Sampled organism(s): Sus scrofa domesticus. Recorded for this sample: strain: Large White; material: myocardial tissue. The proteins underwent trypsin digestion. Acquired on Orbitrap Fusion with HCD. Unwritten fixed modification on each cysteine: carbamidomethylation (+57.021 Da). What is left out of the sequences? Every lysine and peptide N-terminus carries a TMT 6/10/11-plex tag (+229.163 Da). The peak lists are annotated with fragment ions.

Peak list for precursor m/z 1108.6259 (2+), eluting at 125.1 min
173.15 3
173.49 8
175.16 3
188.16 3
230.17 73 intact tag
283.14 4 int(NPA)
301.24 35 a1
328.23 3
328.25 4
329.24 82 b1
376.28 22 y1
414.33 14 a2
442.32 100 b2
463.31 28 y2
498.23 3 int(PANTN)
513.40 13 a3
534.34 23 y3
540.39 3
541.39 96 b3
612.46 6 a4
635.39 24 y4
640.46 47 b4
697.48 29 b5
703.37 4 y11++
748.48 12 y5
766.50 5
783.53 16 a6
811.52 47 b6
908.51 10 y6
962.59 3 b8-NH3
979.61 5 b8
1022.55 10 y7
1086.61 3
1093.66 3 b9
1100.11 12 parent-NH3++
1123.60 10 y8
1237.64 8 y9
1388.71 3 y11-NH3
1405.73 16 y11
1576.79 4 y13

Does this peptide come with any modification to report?
Modifications to report: none.

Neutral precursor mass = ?
The neutral mass is 2215.237 Da, from (m/z − 1.00728) × 2.

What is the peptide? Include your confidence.
VIVVGNPANTNCLTASK
Chance of being right: 99%

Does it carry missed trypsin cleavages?
Zero.